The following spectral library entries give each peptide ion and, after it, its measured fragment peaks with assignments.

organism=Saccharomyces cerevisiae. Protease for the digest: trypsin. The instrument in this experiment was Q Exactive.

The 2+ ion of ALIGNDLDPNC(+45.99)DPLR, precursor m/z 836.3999
120.0804, 13
129.1018, 20
136.0754, 8
147.1125, 12
157.1331, 10 (a2)
173.1286, 6
175.1187, 12 (y1)
185.1275, 10 (b2)
187.1447, 7
198.9904, 6
201.1238, 8
212.1025, 9 (internal PN)
215.1381, 6
243.1334, 7
258.1439, 7
276.1522, 7
284.1610, 6
312.1552, 6
327.1302, 7 (internal DPN)
385.2548, 34 (y3)
426.2383, 7
468.8438, 8
584.2277, 11
718.3930, 10
860.3716, 100 (y7)
932.5210, 7
943.4783, 8
969.5221, 21
975.4053, 10 (y8)
1019.5526, 10
1088.4929, 10 (y9)
1203.5238, 8 (y10)
1374.5720, 11 (y12)
Certainty: highly likely